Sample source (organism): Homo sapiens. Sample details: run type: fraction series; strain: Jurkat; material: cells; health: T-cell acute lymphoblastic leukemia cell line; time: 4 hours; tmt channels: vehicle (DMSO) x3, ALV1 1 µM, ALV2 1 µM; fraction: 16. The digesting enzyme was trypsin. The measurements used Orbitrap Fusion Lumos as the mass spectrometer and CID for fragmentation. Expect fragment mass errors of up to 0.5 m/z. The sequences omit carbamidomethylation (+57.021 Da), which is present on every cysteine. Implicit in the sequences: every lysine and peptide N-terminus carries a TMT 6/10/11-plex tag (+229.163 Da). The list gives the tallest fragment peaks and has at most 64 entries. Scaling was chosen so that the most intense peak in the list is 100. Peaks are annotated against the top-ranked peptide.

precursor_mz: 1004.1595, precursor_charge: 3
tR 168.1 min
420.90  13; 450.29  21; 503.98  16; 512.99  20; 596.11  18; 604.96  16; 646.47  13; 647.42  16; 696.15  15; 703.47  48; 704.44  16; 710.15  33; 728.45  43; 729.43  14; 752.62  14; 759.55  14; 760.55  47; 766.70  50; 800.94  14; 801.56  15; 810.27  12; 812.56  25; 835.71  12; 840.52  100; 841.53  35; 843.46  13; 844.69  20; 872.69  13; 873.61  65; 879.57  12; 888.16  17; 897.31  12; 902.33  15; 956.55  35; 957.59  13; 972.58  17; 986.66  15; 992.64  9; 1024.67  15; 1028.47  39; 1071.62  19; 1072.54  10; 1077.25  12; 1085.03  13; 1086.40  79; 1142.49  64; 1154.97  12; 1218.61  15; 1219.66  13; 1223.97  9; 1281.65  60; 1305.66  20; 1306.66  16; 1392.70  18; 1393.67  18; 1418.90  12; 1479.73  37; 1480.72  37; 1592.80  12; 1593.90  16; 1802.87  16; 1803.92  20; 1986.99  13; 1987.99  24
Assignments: b(6)²⁺ at 420.90 | y(3) at 450.29 | b(8)²⁺ at 512.99 | b(10)²⁺ at 604.96 | b(5) at 703.47 | b(5) iso1 at 704.44 | b(12)²⁺ at 710.15 | y(5) at 728.45 | y(5) iso1 at 729.43 | b(13)²⁺ at 766.70 | b(14)-H2O²⁺ at 800.94 | b(14)²⁺ at 810.27 | a(6) at 812.56 | b(6) at 840.52 | b(6) iso1 at 841.53 | y(6) at 843.46 | b(15)-H2O²⁺ or y(14)-H2O²⁺ at 844.69 | b(16)-H2O²⁺ at 888.16 | b(16)²⁺ at 897.31 | y(15)²⁺ at 902.33 | y(7) at 956.55 | y(7) iso1 at 957.59 | b(8) at 1024.67 | b(18)²⁺ at 1028.47 | y(8) at 1071.62 | y(8) iso1 at 1072.54 | y(19)-H2O²⁺ at 1077.25 | b(19)²⁺ at 1085.03 | y(19)²⁺ at 1086.40 | b(20)²⁺ at 1142.49 | y(20)²⁺ at 1154.97 | y(9) at 1218.61 | y(9) iso1 at 1219.66 | b(21)²⁺ at 1223.97 | y(10) at 1305.66 | y(10) iso1 at 1306.66 | y(11) at 1392.70 | y(11) iso1 at 1393.67 | b(24)²⁺ or b(12) at 1418.90 | y(12) at 1479.73 | y(12) iso1 at 1480.72 | y(13) at 1592.80 | y(15) at 1802.87 | y(15) iso1 at 1803.92 | y(17) at 1986.99
Proposed peptide: GSVTEHPSPSPLLSSSFDLDYDFQR
Probability: 99%
Mods: only the fixed ones
Chemical formula: C131[13C]4H201N32[15N]O45
Monoisotopic mass: 3009.4559 Da
Mass error: +0.3 ppm
Matched intensity: 73%
Cleavages seen: 15 of 24
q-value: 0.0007
Organism: Homo sapiens
Measured neutral mass: 3009.457 Da